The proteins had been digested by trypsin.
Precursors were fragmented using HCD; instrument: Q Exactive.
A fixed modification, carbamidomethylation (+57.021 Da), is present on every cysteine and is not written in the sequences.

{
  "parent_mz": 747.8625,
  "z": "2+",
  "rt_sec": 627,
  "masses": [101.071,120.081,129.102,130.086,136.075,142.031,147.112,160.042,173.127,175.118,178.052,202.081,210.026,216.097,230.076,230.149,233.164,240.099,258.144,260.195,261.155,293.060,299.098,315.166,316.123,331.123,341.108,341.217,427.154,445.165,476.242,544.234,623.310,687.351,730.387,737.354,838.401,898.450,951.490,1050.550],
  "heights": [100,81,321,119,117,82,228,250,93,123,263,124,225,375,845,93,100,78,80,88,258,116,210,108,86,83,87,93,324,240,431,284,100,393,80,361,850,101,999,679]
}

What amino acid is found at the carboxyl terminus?
Lysine, symbol K.

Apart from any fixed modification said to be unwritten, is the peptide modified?
Nope.

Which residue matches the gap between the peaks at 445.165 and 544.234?
The difference is 99.069, which corresponds to valine (V), residue mass 99.068.

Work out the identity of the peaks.
147.112 y1 +K; 261.155 y2 +N; 476.242 y4 +SQ; 623.310 y5 +F; 737.354 y6 +N; 838.401 y7 +T; 951.490 y8 +L; 1050.550 y9 +V; 230.076 b2 +ND; 445.165 b4 +SQ; 544.234 b5 +V; 129.102 y1-H2O; 130.086 y1-NH3; 299.098 b3-H2O; 427.154 b4-H2O; 202.081 a2; 216.097 int. SQ; 315.166 int. SQV; 331.123 int. DSQ; 341.217 int. QVL; 101.071 Imm-Q; 120.081 Imm-F

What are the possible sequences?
{"NDSQVLTNFSQNK": "99%"}

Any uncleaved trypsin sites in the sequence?
Zero missed sites.

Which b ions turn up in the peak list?
b2, b4 and b5.

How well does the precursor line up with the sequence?
Using the theoretical m/z of 747.8628, one obtains an error of -0.4 ppm.